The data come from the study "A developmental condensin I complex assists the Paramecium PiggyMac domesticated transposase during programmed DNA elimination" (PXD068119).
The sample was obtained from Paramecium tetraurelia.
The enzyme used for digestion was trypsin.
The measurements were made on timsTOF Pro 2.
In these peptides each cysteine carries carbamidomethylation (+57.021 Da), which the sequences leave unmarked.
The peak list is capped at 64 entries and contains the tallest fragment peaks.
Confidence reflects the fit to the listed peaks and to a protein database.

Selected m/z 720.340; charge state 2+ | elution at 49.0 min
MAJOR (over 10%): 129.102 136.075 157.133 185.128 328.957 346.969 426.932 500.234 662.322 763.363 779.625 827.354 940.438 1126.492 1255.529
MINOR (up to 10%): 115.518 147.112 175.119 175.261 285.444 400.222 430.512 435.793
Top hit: AIEDAIM(+15.99)EEQFK
Probability correct: 90%
PTMs: oxidation on M7
Chemical formula: C62H98N14O23S
Bonds covered: 5 of 11
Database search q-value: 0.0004
Neutral mass: 1438.665 Da
Peaks accounted for:
157.133 → a2
1126.492 → y9
827.354 → y6
185.128 → b2
1255.529 → y10
940.438 → y7
129.102 → y1-H2O
500.234 → b5
147.112 → y1